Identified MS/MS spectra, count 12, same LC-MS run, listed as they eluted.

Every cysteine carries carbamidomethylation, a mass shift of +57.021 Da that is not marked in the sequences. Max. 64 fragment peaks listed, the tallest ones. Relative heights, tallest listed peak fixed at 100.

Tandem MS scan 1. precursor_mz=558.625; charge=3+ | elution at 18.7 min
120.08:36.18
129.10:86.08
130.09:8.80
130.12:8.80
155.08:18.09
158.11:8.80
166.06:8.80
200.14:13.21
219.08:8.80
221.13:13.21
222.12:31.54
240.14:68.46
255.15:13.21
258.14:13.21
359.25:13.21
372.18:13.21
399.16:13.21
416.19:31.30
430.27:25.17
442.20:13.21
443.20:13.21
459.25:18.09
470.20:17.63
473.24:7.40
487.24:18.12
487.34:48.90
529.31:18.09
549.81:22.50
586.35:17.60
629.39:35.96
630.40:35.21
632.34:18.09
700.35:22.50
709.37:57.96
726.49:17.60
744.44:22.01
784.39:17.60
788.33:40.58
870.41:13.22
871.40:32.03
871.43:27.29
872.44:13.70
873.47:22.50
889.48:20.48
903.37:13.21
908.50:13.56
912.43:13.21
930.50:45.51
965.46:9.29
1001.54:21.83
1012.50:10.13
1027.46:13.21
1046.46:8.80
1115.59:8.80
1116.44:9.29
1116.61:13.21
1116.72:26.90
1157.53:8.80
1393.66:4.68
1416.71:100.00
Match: EKPGFNAGEDAAALRK (probable, 90%)
Monoisotopic mass: 1672.8533 Da; Stretches of unproven order: E1-K2, P3-F5, D10-A12, A13-K16
Peak assignments: 120.08 -> imm. F; 129.10 -> y1-H2O; 130.09 -> y1-NH3; 200.14 -> y3-NH3^2+; 240.14 -> b2-H2O; 258.14 -> b2; 416.19 -> int. PGFN; 487.34 -> y4; 700.35 -> y14-NH3^2+; 744.44 -> y7; 873.47 -> y8; 912.43 -> b9-H2O; 930.50 -> y9; 1001.54 -> y10; 1027.46 -> b10-H2O; 1115.59 -> y11; 1416.71 -> y14

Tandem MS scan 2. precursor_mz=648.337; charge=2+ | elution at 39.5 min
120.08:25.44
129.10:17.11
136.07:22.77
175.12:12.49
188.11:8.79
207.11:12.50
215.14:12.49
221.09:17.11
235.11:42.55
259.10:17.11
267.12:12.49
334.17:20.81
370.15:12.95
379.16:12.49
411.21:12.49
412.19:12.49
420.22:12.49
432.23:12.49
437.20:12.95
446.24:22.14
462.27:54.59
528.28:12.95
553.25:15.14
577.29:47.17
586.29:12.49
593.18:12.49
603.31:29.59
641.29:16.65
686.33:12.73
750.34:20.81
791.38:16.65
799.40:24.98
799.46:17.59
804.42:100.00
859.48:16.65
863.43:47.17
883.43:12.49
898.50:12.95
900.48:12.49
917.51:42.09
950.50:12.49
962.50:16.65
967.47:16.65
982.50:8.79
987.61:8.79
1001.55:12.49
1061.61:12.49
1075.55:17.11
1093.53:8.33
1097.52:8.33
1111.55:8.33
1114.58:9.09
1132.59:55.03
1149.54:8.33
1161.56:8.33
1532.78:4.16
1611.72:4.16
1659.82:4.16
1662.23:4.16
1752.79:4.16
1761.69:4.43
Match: YGGTINLDSVTR (probable, 90%)
Monoisotopic mass: 1294.6517 Da; Stretches of unproven order: G3-T4, N6-L7, S9-T11
Peak assignments: 175.12 -> y1; 379.16 -> b4; 462.27 -> y4; 577.29 -> y5; 804.42 -> y7; 900.48 -> y8-NH3; 917.51 -> y8; 1075.55 -> y10; 1114.58 -> y11-H2O; 1132.59 -> y11

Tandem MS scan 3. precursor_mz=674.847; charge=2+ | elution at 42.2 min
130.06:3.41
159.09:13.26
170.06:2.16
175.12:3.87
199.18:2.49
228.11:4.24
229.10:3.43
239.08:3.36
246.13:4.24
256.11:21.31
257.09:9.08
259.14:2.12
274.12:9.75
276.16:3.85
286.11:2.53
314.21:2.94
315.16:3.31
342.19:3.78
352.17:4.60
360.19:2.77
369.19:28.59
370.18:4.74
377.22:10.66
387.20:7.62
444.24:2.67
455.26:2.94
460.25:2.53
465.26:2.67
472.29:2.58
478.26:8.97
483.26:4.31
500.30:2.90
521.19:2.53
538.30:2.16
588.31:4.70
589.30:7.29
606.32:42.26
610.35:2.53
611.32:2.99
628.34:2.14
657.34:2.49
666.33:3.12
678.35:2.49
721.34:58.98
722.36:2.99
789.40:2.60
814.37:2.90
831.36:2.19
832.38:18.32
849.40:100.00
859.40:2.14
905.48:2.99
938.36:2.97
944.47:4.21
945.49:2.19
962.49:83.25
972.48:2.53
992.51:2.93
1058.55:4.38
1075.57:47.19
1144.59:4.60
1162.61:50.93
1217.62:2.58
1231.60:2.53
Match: WSLLQDQTTTR (secure, 99%)
Monoisotopic mass: 1347.6783 Da; Stretches of unproven order: none
Peak assignments: 159.09 -> imm. W; 175.12 -> y1; 246.13 -> a2; 256.11 -> b2-H2O; 259.14 -> y2-NH3; 274.12 -> b2; 276.16 -> y2; 314.21 -> int. SLL; 352.17 -> y6-H2O^2+; 360.19 -> y3-NH3; 369.19 -> b3-H2O; 377.22 -> y3; 387.20 -> b3; 460.25 -> y4-H2O; 472.29 -> a4; 478.26 -> y4; 500.30 -> b4; 538.30 -> y9^2+; 588.31 -> y5-H2O; 589.30 -> y5-NH3; 606.32 -> y5; 610.35 -> b5-H2O; 611.32 -> b5-NH3; 628.34 -> b5; 666.33 -> prec-NH3^2+; 721.34 -> y6; 832.38 -> y7-NH3; 849.40 -> y7; 944.47 -> y8-H2O; 962.49 -> y8; 972.48 -> b8; 1058.55 -> y9-NH3; 1075.57 -> y9; 1144.59 -> y10-H2O; 1162.61 -> y10

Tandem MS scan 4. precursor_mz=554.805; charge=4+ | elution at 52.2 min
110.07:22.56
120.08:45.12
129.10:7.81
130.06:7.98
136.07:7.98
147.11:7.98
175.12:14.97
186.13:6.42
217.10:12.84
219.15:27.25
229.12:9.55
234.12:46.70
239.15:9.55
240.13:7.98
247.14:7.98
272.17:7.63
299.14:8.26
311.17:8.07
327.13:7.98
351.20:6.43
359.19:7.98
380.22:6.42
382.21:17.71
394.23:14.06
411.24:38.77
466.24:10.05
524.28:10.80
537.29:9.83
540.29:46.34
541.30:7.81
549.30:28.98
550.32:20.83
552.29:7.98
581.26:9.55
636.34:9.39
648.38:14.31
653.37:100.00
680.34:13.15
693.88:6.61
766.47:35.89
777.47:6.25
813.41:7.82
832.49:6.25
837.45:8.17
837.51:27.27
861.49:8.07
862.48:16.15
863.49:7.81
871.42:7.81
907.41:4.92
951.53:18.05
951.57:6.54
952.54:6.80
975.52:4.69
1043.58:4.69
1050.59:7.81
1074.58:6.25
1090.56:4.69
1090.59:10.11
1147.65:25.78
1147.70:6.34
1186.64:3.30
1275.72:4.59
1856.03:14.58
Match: NFVDSLHQKPVNAIIEHVR (secure, 99%)
Monoisotopic mass: 2215.1862 Da; Stretches of unproven order: N1-V3, D4-K9, H17-V18
Peak assignments: 110.07 -> imm. H; 120.08 -> imm. F; 175.12 -> y1; 219.15 -> int. FV-CO; 234.12 -> a2; 247.14 -> int. FV; 382.21 -> int. PVNA; 394.23 -> y3-NH3; 411.24 -> y3; 466.24 -> int. SLHQ; 540.29 -> y4; 636.34 -> y5-NH3; 653.37 -> y5; 693.88 -> y12-NH3^2+; 766.47 -> y6; 837.51 -> y7; 862.48 -> y15-NH3^2+; 951.53 -> y8; 1050.59 -> y9; 1147.65 -> y10; 1856.03 -> y16

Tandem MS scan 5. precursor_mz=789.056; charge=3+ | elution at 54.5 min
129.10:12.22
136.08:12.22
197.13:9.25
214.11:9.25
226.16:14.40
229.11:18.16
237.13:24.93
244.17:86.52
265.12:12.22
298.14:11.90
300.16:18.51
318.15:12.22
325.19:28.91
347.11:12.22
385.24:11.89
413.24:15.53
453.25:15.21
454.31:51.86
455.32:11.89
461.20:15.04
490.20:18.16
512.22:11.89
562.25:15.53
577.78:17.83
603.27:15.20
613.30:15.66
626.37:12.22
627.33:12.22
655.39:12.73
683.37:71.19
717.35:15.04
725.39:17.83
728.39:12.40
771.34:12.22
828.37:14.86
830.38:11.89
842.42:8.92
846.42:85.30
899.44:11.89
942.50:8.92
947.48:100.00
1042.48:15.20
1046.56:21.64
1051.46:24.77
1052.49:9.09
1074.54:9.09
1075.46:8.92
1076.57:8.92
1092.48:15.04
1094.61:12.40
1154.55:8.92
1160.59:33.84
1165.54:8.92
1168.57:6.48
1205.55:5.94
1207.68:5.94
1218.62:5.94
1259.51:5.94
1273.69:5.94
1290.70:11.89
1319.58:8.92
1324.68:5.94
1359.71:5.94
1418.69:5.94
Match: YTPVQQGNM[Oxidation]GLNVTYGGDPIPK (probable, 90%)
Monoisotopic mass: 2364.1420 Da; Stretches of unproven order: Y1-T2, P3-Q6, G7-G10, G16-D18, P19-I20, P21-K22
Peak assignments: 129.10 -> y1-H2O; 136.08 -> imm. Y; 197.13 -> int. PV; 226.16 -> y2-H2O; 237.13 -> a2; 244.17 -> y2; 265.12 -> b2; 318.15 -> int. M[Oxidation]GL; 325.19 -> int. PVQ; 453.25 -> int. PVQQ; 454.31 -> y4; 683.37 -> y7; 717.35 -> b6; 846.42 -> y8; 947.48 -> y9; 1046.56 -> y10; 1075.46 -> b10-NH3; 1092.48 -> b10; 1160.59 -> y11; 1205.55 -> b11; 1273.69 -> y12; 1319.58 -> b12; 1418.69 -> b13

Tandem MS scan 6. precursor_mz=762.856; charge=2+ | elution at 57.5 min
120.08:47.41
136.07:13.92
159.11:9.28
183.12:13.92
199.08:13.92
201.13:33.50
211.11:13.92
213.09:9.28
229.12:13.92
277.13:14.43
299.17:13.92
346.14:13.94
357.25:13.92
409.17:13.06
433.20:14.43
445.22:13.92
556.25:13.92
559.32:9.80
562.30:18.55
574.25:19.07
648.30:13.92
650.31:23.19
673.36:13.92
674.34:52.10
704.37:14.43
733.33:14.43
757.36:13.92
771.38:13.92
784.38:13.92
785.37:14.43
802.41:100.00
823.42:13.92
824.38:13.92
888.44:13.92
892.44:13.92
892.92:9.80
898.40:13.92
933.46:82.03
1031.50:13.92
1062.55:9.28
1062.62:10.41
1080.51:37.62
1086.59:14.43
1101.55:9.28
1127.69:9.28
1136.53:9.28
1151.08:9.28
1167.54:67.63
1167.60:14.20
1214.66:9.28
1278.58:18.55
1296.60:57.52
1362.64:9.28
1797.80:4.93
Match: EVESFMQQLEER (secure, 99%)
Monoisotopic mass: 1523.6926 Da; Stretches of unproven order: E1-V2, Q8-L9, E10-R12
Peak assignments: 120.08 -> imm. F; 201.13 -> a2; 211.11 -> b2-H2O; 229.12 -> b2; 433.20 -> y3; 574.25 -> b5-H2O; 674.34 -> y5; 784.38 -> y6-H2O; 785.37 -> y6-NH3; 802.41 -> y6; 933.46 -> y7; 1080.51 -> y8; 1167.54 -> y9; 1278.58 -> y10-H2O; 1296.60 -> y10

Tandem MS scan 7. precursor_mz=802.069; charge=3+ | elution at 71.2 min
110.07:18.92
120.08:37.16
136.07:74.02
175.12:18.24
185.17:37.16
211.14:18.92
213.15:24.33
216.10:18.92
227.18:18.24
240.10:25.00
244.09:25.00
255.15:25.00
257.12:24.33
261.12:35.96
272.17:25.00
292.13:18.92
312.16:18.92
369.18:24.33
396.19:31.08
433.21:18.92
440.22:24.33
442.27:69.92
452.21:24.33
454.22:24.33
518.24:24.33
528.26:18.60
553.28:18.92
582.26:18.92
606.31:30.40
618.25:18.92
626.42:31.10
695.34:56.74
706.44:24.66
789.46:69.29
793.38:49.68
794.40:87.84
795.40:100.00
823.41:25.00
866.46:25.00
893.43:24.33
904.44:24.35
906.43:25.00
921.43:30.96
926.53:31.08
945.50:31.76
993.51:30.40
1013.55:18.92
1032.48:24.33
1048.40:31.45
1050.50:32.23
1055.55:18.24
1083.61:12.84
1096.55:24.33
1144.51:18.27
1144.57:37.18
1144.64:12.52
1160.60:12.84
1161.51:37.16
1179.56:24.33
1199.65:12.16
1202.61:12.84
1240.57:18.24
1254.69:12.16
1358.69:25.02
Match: LVQDYGLENEVAQHLAATYGGR (probable, 90%)
Monoisotopic mass: 2403.1819 Da; Stretches of unproven order: L1-V2, D4-Y5, G6-E10, A12-L15, A16-R22
Peak assignments: 110.07 -> imm. H; 136.07 -> imm. Y; 185.17 -> a2; 213.15 -> b2; 396.19 -> y8-NH3^2+; 528.26 -> y10-H2O^2+; 695.34 -> y7; 893.43 -> y17^2+; 1032.48 -> y19^2+; 1144.51 -> b10-NH3; 1144.57 -> y11; 1161.51 -> b10

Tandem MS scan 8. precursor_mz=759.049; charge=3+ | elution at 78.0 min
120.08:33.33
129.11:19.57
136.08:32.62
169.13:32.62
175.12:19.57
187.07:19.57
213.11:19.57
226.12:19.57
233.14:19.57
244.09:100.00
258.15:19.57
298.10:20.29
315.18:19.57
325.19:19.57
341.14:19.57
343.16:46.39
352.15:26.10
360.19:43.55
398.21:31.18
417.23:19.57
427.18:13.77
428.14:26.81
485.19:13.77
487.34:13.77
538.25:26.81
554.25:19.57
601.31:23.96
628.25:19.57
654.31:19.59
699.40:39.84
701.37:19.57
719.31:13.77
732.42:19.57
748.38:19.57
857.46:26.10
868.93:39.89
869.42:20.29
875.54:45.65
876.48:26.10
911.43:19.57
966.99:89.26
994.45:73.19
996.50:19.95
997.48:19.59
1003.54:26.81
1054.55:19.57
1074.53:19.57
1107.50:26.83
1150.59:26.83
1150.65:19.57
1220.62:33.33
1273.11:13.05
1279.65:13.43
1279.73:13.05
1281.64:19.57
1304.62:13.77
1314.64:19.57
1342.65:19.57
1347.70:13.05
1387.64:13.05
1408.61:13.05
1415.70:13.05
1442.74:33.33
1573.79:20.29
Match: DAGVPVYMYEFQQRPSIFK (probable, 90%)
Monoisotopic mass: 2274.1143 Da; Stretches of unproven order: D1-A2, P5-V6, Y9-E10, F11-K19
Peak assignments: 136.08 -> imm. Y; 187.07 -> b2; 244.09 -> b3; 325.19 -> int. AGVP; 343.16 -> b4; 360.19 -> int. PVY; 868.93 -> y13^2+; 966.99 -> y15^2+; 1107.50 -> b10-H2O; 1150.65 -> y9; 1442.74 -> y11; 1573.79 -> y12

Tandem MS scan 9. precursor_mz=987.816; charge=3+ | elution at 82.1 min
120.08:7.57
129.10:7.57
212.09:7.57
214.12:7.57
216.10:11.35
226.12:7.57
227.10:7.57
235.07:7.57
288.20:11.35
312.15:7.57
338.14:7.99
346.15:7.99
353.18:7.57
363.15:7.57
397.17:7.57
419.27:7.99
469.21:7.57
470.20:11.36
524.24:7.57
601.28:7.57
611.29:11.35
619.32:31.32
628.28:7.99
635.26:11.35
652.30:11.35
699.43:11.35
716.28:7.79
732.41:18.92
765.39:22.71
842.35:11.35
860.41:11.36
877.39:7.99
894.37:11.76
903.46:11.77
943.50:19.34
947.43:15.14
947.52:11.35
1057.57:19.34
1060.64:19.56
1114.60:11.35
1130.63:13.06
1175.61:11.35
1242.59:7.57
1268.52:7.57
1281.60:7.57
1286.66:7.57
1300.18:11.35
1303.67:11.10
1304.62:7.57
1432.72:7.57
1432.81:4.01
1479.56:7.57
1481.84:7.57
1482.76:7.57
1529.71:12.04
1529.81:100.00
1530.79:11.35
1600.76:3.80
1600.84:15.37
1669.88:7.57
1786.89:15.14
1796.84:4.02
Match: SQM[Oxidation]SGQVNVEVDAAPQEDLSKIMAEIR (probable, 90%)
Monoisotopic mass: 2960.4219 Da; Stretches of unproven order: S1-Q2, M3-V9, D12-A13, Q16-L19, S20-K21, M23-E25, I26-R27
Peak assignments: 214.12 -> int. VN; 216.10 -> b2; 288.20 -> y2; 619.32 -> y5; 732.41 -> y6; 765.39 -> y13^2+; 943.50 -> y17^2+; 947.43 -> b9; 947.52 -> y8; 1286.66 -> y11-H2O; 1432.72 -> y12; 1529.71 -> b15; 1529.81 -> y13; 1600.84 -> y14; 1786.89 -> y16

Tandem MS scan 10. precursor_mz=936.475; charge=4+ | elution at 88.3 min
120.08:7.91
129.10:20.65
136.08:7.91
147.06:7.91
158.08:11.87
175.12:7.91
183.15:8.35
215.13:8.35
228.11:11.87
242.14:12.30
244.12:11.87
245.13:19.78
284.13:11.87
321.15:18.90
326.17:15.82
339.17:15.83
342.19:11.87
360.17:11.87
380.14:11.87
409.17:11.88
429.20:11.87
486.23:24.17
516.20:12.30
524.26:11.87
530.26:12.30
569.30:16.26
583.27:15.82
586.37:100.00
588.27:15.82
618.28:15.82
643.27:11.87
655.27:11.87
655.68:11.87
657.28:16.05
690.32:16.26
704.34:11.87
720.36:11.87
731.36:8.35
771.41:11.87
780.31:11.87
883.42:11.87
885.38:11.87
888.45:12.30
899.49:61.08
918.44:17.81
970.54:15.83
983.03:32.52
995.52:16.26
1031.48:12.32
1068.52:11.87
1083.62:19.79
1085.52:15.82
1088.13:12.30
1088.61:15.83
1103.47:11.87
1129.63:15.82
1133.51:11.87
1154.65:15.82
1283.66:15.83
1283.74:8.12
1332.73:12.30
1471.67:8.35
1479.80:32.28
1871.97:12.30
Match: DKGPYEVELTYDGTPIPGSPFPVEAIAPTDPSKVR (probable, 90%)
Monoisotopic mass: 3741.8778 Da; Stretches of unproven order: D1-E6, V7-E8, L9-I16, P17-F21, P22-E24, P28-D30, P31-V34
Peak assignments: 120.08 -> imm. F; 136.08 -> imm. Y; 175.12 -> y1; 284.13 -> b3-NH3; 326.17 -> int. PVE; 339.17 -> int. PGSP; 342.19 -> y6-H2O^2+; 380.14 -> int. TYD; 586.37 -> y5; 618.28 -> int. PYEVE; 655.68 -> y19^3+; 690.32 -> b6; 731.36 -> int. PYEVEL; 899.49 -> y8; 918.44 -> b8; 970.54 -> y9; 983.03 -> y19^2+; 1083.62 -> y10; 1129.63 -> y22-H2O^2+; 1154.65 -> y11; 1479.80 -> y14

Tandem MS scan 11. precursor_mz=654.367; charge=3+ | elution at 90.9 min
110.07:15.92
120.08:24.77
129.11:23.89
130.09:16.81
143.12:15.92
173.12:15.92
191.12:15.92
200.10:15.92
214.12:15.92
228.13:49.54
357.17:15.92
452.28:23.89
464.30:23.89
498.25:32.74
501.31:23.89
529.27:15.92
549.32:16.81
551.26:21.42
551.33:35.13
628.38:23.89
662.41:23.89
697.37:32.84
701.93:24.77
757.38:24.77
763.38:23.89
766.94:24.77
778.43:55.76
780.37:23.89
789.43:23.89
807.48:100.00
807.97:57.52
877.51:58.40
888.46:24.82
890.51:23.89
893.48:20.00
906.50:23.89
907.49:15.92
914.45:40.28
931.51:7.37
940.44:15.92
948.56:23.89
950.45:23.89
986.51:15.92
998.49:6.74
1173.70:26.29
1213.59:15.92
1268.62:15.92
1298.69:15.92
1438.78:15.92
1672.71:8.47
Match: VSTLNINGDVAVNLSGFLK (probable, 90%)
Monoisotopic mass: 1960.0629 Da; Stretches of unproven order: S2-D9, N13-L14, S15-K19
Peak assignments: 120.08 -> imm. F; 130.09 -> y1-NH3; 498.25 -> b5-NH3; 551.33 -> y5; 778.43 -> y7; 877.51 -> y8; 914.45 -> b9; 931.51 -> y18^2+; 948.56 -> y9

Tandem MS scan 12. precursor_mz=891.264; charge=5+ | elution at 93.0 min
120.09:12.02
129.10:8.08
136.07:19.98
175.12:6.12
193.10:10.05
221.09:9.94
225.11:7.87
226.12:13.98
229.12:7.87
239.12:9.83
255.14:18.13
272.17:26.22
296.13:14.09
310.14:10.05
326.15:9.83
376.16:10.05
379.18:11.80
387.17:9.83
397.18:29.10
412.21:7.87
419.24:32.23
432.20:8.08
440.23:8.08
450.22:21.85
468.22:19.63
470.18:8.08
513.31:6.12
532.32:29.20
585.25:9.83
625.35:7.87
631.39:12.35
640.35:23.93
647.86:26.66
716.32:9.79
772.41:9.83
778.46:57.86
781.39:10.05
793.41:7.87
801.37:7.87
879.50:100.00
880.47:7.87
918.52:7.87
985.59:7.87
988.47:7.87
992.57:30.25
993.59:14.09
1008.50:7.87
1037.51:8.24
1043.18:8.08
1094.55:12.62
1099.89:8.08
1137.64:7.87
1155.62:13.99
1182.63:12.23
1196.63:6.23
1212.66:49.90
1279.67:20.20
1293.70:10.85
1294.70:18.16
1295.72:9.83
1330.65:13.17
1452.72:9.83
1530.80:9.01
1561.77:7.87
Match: ASHTAPQVLFSHREPPLELKDTDATVGDNIGYITFVLFPR (probable, 90%)
Monoisotopic mass: 4451.2914 Da; Stretches of unproven order: A1-H3, P6-E14, P15-N29, Y32-I33
Peak assignments: 136.07 -> imm. Y; 175.12 -> y1; 255.14 -> y2-NH3; 272.17 -> y2; 296.13 -> b3; 379.18 -> b4-H2O; 397.18 -> b4; 419.24 -> y3; 450.22 -> b5-H2O; 468.22 -> b5; 532.32 -> y4; 631.39 -> y5; 772.41 -> b14-H2O^2+; 778.46 -> y6; 781.39 -> b14^2+; 879.50 -> y7; 1043.18 -> b29^3+; 1099.89 -> b31^3+; 1137.64 -> y9-H2O; 1212.66 -> y10; 1561.77 -> b14

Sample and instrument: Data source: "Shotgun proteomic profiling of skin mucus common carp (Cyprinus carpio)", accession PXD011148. Sample origin: Cyprinus carpio. The sample: material: skin mucus; treatment: Ichthyophthirius multifiliis exposure by cohabitation; time: 1 day post-exposure; group: exposed 1 day. The protein sample was treated with trypsin for digestion. Spectra were acquired on TripleTOF 5600.